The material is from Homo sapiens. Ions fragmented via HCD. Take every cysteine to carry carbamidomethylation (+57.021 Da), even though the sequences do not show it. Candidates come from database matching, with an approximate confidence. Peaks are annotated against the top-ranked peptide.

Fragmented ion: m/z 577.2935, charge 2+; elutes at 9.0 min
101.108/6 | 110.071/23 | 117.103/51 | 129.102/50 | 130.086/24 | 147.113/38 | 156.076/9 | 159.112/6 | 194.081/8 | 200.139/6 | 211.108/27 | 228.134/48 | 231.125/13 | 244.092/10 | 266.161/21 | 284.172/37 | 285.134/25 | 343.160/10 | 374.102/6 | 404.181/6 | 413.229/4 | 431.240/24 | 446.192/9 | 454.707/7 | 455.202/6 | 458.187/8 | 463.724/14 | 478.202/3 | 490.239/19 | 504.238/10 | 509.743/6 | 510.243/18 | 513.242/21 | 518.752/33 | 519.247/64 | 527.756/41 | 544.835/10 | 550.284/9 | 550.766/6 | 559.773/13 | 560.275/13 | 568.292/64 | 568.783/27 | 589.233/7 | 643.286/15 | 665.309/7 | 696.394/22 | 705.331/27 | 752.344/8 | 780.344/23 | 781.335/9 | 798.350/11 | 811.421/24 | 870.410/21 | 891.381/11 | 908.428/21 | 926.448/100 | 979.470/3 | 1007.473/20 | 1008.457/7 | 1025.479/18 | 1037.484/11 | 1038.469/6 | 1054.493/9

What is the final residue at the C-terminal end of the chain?
It is lysine (K).

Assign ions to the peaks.
  926.448 y7
  519.247 y8-NH3^2
  129.102 y1-H2O
  228.134 b2
  527.756 y8^2
  147.113 y1
  284.172 y2
  518.752 y8-H2O^2
  705.331 b6-H2O
  211.108 b2-NH3
  568.783 precursor-NH3^2
  285.134 b5-NH3^2
  811.421 y6
  130.086 y1-NH3
  431.240 y3
  110.071 Imm-H
  696.394 y5
  870.410 b7
  266.161 y2-H2O
  1007.473 b8
  463.724 y7^2
  1037.484 y8-NH3
  504.238 b8^2
  343.160 b3
  244.092 internal QD
  550.284 y4-H2O
  458.187 b4
  200.139 a2
  101.108 Imm-K
  413.229 y3-H2O
  979.470 a8

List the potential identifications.
VQDDKHFHK - secure, 99%

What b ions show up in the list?
b2, b3, b4, b7 and b8.